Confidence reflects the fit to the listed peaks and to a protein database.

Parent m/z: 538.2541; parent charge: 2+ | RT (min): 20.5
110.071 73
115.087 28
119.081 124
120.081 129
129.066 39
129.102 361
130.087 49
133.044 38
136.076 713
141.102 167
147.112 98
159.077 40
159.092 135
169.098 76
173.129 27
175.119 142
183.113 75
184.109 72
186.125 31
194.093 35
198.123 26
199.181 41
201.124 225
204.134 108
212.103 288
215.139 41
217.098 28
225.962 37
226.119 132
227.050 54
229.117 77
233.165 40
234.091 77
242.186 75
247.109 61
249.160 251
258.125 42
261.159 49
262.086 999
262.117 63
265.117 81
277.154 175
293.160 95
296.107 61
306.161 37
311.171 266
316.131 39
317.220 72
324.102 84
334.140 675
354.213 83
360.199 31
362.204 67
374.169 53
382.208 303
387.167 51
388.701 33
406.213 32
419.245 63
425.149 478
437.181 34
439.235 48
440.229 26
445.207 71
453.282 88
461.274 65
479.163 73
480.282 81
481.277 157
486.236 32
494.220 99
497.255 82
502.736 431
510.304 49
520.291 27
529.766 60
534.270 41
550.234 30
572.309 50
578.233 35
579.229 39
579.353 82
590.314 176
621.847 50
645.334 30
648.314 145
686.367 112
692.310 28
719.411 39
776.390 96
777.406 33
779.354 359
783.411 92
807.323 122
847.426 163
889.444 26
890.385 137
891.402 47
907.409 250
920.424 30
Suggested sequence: APQMNDIMR (confident, 99%)
PTMs: none
Formula: C43H74N14O14S2
Precursor error: -1.3 ppm
Intensity explained: 17%
Backbone bonds with an ion: 8 of 8
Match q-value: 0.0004
Order not shown by the fragments: none
Annotation:
175.119: y1+
306.161: y2+
419.245: y3+
534.270: y4+
648.314: y5+
779.354: y6+
907.409: y7+
502.736: y8++
169.098: b2+
890.385: y7-NH3+
445.207: y7-H2O++
494.220: y8-NH3++
141.102: a2+
Apparently also in the isolation window: EYGM[+15.9949]VYLGK [z=2] - y1+ 147.112, y2+ 204.134, y3+ 317.220, y4+ 480.282, y5+ 579.353, y7+ 783.411

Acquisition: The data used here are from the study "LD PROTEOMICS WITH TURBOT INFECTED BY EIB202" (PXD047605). The analysed material came from Scophthalmus maximus. Experimental condition: material: liver lipid droplets; time: 48 hours post-injection; treatment: PBS injection (control). The proteins had been digested by trypsin. Measured on Q Exactive HF (HCD).